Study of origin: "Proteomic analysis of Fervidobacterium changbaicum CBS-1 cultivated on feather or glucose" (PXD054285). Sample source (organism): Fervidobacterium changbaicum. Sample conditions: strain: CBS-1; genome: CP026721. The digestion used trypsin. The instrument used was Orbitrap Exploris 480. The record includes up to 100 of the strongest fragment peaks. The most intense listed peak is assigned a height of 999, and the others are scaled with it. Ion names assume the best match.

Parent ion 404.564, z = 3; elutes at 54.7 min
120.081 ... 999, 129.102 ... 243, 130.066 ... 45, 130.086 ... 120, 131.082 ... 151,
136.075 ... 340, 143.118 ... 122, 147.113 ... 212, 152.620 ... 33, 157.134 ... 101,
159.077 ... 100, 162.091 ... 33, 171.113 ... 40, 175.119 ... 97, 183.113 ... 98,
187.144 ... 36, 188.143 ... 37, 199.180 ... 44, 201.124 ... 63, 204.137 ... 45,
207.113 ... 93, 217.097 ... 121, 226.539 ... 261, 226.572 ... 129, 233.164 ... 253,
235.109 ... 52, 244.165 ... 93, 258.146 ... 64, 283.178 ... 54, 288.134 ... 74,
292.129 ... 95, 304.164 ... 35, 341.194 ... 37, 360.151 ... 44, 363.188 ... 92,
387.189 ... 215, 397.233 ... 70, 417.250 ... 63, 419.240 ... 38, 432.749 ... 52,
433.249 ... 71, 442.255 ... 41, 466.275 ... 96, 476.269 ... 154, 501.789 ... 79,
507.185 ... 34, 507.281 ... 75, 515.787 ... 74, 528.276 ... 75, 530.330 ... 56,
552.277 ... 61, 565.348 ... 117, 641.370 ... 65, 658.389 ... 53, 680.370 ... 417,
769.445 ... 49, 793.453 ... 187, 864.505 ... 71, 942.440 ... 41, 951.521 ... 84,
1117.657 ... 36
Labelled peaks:
  120.081 imm F
  129.102 y1-18
  130.086 y1-17
  131.082 SA-28 internal
  136.075 imm Y
  147.113 y1
  159.077 SA internal
  207.113 FS-28 internal
  217.097 FS-18 internal
  233.164 a2
  235.109 FS internal
  283.178 y4^2
  387.189 SAID internal
  397.233 y6^2
  419.240 VYR internal
  432.749 y7^2
  466.275 y3
  476.269 y8^2
  565.348 y4
  680.370 y5
  793.453 y6
  864.505 y7
  951.521 y8
Candidates, best first:
1. LFSAIDVYRK - 0.99
Elemental formula: C57H90N14O15; Intensity explained: 62%; From protein: Glycosyl transferase family 1 (CBS1_00240, A0ABX5QPF0); Protein's organism: Fervidobacterium changbaicum; Measured neutral mass: 1210.670 Da; Termini: one end was not made by the enzyme; Order taken from the database: L1-F2, Y8-R9